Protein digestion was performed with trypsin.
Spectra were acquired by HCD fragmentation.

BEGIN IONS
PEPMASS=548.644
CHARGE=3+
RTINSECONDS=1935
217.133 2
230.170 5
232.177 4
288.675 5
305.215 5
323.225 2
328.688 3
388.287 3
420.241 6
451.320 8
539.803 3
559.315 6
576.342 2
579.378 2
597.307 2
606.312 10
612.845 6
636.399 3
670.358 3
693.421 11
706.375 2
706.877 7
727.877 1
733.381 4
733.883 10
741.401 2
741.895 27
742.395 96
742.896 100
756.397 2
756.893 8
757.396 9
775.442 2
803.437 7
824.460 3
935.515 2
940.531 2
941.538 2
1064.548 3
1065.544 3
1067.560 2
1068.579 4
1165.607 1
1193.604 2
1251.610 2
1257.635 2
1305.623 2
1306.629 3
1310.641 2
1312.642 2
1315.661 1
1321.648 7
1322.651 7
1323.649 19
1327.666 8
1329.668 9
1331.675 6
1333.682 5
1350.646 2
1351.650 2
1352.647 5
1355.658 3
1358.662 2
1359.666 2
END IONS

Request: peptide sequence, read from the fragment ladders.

Precursor: m/z 548.644; charge: 3+; neutral mass: 1642.910 Da.

y ladder, read from the C-terminal end, beginning with water plus a proton (19.018):
y1 451.320: +432.302 = K(+304.21)
y2 579.378: +128.058 = Q
y3 636.399: +57.021 = G
y4 693.421: +57.022 = G
y5 824.460: +131.039 = M
y7 1068.579: +244.119 = possibly F + P, or L/I + M
Last y ion to MH+: 575.34 = possibly D + R, after taking off the terminal +304.21

b-ion series, N-terminus onward, starting at 1.007 (a proton):
b1 420.241: +419.234 = D with the terminal +304.21
b2 576.342: +156.101 = R
b(n) 1065.544: +489.202 = unidentified residues
b(n) 1193.604: +128.060 = Q
Spacing between the final b ion and MH+ minus water: 432.30 = K(+304.21)

From these steps alone: [+304.2071]-DR<244.119>MGGQK[+304.2071].

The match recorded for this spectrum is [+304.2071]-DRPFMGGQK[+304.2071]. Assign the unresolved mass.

The gap of 244.119 is PF, calculated 244.121.
The peptide's calculated mass is 1642.911 Da.

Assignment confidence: high
Explained peaks:
| m/z | ion |
|---|---|
| 693.42 | y4 |
| 451.32 | y1 |
| 803.44 | b4-NH3 |
| 559.32 | b2-NH3 |
| 420.24 | b1 |
| 612.85 | y8++ |
| 305.22 | whole tag |
| 288.68 | b2++ |
| 1068.58 | y7 |
| 636.40 | y3 |
| 328.69 | b3-NH3++ |
| 1065.54 | b7 |
| 824.46 | y5 |
| 576.34 | b2 |
| 597.31 | b8++ |
| 579.38 | y2 |
| 1193.60 | b8 |
| 1165.61 | a8 |